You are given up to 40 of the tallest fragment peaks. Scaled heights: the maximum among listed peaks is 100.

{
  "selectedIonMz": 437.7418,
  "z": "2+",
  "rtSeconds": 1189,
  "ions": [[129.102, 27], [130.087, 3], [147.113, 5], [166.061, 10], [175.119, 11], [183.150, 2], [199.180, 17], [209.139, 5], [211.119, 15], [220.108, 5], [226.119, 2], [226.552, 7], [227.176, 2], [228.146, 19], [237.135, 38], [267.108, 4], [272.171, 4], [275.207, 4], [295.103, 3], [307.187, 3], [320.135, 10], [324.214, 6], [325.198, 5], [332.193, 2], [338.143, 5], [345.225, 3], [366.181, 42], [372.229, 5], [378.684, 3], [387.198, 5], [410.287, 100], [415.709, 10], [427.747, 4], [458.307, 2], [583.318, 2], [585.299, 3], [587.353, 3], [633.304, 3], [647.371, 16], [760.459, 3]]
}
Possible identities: {"KIWDANK": "40%", "other": "60%"}
Explained peaks:
* 147.113 = y1
* 332.193 = y3
* 633.304 = y5
* 129.102 = y1-H2O
* 130.087 = y1-NH3

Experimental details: The sample originates from Fervidobacterium pennivorans DSM 9078. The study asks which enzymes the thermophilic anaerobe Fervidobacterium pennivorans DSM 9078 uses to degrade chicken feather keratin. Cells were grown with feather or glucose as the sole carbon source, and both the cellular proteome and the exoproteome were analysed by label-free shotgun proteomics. Sample conditions: strain: DSM 9078; genome: CP003260. Digestion protease: trypsin. MS used: Orbitrap Exploris 480.